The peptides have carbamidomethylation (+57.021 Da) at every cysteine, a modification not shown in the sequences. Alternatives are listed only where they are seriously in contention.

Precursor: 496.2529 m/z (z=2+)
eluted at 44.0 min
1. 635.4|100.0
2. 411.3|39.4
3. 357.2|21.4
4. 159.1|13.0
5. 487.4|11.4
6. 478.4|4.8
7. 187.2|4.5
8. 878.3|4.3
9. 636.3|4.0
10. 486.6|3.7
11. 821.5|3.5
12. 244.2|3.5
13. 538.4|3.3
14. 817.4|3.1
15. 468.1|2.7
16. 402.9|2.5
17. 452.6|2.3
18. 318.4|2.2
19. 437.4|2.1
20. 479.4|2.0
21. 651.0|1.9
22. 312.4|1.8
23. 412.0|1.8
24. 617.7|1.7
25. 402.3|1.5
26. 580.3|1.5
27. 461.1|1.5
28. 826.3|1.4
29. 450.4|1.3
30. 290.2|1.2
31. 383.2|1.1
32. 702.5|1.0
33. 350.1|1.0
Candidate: LGWPTFDR (almost certain, 99%)
Formula: C47H66N12O12
Error: -1.1 ppm
Cleavages seen: 7 of 7
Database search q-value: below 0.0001
Peak assignments: 635.4 = y5 | 411.3 = y6(2+) | 357.2 = b3 | 159.1 = W immonium | 487.4 = precursor-H2O(2+) | 878.3 = y7 | 636.3 = y5 13C | 821.5 = y6 | 538.4 = y4 | 817.4 = b7 | 318.4 = y5(2+) | 437.4 = y3 | 290.2 = y2

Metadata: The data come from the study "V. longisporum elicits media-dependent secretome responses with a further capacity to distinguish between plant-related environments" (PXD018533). The sample analysed here came from Verticillium longisporum. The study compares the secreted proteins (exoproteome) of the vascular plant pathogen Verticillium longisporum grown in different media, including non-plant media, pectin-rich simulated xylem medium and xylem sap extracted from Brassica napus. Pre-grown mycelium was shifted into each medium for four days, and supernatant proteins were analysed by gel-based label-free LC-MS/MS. Recorded for this sample: strain: Vl43; material: culture supernatant (exoproteome); medium: simulated xylem medium; time: 4 days in test medium after 4 days pre-culture. Proteins were proteolysed with trypsin. MS instrument: LTQ Orbitrap Velos | fragmentation: CID. Fragment tolerance: 0.5 m/z.